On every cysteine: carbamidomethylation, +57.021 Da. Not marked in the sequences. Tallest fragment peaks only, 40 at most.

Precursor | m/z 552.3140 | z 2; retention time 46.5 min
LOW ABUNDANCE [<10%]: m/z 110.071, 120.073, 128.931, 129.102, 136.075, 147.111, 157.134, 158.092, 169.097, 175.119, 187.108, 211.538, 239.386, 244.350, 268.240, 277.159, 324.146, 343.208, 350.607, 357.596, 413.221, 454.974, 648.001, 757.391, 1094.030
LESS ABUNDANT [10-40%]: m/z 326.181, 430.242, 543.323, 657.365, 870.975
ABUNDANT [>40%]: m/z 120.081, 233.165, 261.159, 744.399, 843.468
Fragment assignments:
175.119  y1
343.208  y3
430.242  y4
543.323  y5
657.365  y6
744.399  y7
843.468  y8
261.159  b2
158.092  y1-NH3
326.181  y3-NH3
233.165  a2
169.097  int. PA
187.108  int. VS
120.081  immonium F
Potential peptides:
  FLVSNLSPAR (0.99)
Mods: none
Chemical formula: C50H82N14O14
Calculated monoisotopic mass: 1102.6135 Da
Share of listed intensity explained: 87%
Bonds covered: 7 of 9
Protein: Interferon-inducible GTPase 5 (IRGC, Q6NXR0)
Position in protein: 213-222

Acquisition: Sample source (organism): Homo sapiens. The technique used to fragment the peptides was HCD.